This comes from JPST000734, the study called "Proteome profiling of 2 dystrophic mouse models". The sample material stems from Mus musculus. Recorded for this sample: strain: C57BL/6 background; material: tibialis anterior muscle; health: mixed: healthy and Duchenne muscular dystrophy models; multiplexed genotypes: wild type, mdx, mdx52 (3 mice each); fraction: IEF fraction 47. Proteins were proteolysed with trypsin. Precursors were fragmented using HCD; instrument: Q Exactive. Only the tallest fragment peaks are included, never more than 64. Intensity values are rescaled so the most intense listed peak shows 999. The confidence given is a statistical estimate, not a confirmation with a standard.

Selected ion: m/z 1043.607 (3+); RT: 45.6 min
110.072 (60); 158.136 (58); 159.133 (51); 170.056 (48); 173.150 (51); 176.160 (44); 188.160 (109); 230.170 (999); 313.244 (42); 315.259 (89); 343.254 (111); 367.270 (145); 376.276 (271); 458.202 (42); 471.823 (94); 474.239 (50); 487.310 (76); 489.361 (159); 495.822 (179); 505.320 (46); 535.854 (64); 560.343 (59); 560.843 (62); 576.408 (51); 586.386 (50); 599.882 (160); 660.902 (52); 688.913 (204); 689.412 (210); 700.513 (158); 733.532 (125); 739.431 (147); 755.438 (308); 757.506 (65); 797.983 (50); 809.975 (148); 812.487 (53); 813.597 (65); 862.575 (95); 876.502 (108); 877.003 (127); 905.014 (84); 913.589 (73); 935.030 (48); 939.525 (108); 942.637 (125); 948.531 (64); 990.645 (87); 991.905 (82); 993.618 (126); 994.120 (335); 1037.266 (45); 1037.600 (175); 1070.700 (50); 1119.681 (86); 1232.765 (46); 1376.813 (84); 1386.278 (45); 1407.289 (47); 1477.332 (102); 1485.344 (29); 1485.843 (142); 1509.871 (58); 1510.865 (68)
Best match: unknown